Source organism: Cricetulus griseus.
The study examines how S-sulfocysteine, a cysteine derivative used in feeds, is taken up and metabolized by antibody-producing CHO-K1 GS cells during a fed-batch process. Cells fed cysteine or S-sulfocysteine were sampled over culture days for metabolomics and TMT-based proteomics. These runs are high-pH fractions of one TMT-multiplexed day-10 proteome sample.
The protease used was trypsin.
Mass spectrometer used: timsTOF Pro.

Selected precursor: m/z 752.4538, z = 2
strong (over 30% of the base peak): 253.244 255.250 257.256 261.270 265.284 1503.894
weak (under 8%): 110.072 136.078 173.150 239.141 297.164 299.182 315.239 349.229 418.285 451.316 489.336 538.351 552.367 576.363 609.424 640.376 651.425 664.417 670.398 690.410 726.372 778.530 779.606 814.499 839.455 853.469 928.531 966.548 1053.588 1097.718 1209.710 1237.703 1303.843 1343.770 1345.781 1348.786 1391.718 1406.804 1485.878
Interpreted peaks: 136.078 is immonium Y, 451.316 is y1, 489.336 is b2, 538.351 is y2, 576.363 is b3, 651.425 is y3, 690.410 is b4, 814.499 is y4, 853.469 is b5, 928.531 is y5, 966.548 is b6, 1053.588 is b7, 1503.894 is p
Match: [+304.2071]-LASNYISK[+304.2071]
Estimated confidence: good, 90%
Modifications: a TMTpro tag on the N-terminus and a TMTpro tag on K8
Elemental formula: C56[13C]14H116N12[15N]4O19
Monoisotopic mass: 1502.8954 Da
Error: -1.5 ppm
Backbone bonds with an ion: 6 of 7
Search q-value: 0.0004
From protein: Acyl-coenzyme A thioesterase MBLAC2 (Mblac2, G3HL72)
Organism: Cricetulus griseus
Residues whose order the peaks leave open: L1-A2